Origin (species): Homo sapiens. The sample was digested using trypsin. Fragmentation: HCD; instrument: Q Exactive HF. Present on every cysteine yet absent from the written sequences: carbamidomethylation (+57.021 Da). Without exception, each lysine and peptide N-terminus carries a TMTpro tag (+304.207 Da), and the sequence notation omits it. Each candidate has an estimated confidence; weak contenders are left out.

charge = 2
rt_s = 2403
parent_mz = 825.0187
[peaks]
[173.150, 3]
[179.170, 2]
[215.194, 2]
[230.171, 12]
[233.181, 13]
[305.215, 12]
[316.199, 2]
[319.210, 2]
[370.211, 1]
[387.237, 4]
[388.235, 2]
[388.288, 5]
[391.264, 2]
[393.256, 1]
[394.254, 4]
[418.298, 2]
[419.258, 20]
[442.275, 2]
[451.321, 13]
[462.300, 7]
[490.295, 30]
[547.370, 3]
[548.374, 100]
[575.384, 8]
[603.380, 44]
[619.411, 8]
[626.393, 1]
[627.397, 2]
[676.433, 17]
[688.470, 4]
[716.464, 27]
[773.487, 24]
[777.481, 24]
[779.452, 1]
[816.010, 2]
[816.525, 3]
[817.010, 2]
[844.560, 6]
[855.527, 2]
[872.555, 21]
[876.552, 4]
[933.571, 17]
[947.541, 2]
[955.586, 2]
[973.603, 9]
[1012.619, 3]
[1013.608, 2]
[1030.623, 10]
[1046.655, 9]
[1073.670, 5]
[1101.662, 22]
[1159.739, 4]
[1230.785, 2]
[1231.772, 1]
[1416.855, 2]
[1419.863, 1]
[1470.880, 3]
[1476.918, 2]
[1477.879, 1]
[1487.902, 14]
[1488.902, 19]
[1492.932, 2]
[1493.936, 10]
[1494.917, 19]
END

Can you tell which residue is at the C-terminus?
The residue is lysine (K).

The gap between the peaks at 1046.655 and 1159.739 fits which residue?
The peaks are 113.084 apart, matching leucine or isoleucine (L/I) with residue mass 113.084.

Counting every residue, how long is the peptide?
Peptide length = 11 residues.

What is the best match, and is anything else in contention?
NALLGVTGAPK
Confidence: very strong
Alternatives: -

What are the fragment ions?
305.215,tag ion
391.264,a1
419.258,b1
451.321,y1
462.300,a2
490.295,b2
548.374,y2
575.384,a3
603.380,b3
619.411,y3
676.433,y4
688.470,a4
716.464,b4
773.487,b5
777.481,y5
816.010,prec-H2O 2+
844.560,a6
855.527,b6-NH3
872.555,b6
876.552,y6
933.571,y7
955.586,b7-H2O
973.603,b7
1012.619,b8-H2O
1030.623,b8
1046.655,y8
1073.670,a9
1101.662,b9
1159.739,y9
1230.785,y10